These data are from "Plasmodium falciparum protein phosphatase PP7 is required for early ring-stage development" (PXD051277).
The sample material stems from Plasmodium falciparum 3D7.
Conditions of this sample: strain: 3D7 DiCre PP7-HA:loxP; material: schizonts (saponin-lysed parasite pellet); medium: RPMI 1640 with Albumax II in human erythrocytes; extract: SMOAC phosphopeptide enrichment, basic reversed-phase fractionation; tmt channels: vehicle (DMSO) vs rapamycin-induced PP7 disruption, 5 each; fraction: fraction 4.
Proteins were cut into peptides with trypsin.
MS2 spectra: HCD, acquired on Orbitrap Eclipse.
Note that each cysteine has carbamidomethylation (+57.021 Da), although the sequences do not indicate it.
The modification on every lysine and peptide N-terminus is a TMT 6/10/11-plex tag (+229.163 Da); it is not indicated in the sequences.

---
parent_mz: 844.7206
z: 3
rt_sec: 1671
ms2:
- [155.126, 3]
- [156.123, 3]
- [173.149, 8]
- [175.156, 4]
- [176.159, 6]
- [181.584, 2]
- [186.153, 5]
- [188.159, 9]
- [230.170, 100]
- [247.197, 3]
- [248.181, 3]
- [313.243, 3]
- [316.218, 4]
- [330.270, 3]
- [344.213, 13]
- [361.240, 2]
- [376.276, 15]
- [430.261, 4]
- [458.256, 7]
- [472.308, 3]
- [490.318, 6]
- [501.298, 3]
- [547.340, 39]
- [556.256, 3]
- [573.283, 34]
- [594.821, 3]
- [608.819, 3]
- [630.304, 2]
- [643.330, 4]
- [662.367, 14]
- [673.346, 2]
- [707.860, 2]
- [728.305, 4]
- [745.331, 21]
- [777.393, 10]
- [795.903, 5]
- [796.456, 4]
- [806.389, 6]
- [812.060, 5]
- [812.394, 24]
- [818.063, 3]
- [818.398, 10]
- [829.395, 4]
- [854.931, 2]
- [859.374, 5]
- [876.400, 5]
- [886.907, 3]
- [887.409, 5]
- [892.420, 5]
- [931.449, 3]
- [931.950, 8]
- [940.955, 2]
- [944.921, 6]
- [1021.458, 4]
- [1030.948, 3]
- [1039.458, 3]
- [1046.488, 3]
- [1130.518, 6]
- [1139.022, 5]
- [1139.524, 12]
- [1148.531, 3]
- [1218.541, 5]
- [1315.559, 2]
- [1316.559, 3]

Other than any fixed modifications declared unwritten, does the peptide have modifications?
Yes. To report: phosphorylation on S8.

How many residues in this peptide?
Length: 16 residues.

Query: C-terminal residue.
Residue: lysine (K).

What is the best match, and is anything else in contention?
NNDGDNKS(ph)QEDDDGNK [0.99]

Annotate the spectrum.
m/z 230.17: tag ion
m/z 316.22: a1
m/z 344.21: b1
m/z 376.28: y1
m/z 430.26: a2
m/z 458.26: b2
m/z 472.31: y2-H2O
m/z 490.32: y2
m/z 547.34: y3
m/z 556.26: b3-NH3
m/z 573.28: b3
m/z 608.82: b7^2
m/z 630.30: b4
m/z 643.33: b8-H3PO4^2
m/z 662.37: y4
m/z 728.31: b5-NH3
m/z 745.33: b5
m/z 777.39: y5
m/z 812.06: parent-H3PO4^3
m/z 829.40: b11-H3PO4^2
m/z 859.37: b6
m/z 886.91: b12-H3PO4^2
m/z 887.41: b12-H3PO4^2+i
m/z 892.42: y6
m/z 931.45: y13-H3PO4^2
m/z 1021.46: y7
m/z 1218.54: y9-H3PO4

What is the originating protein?
Protein PFC0760c (PFC0760c, O77384), residues 1042 to 1057.

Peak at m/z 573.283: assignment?
m/z 573.283 represents b3, namely the first 3 residues (NND), charge 1+.

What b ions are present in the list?
b1, b2, b3, b4, b5, b6 and b7.

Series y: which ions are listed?
y1, y2, y3, y4, y5, y6 and y7.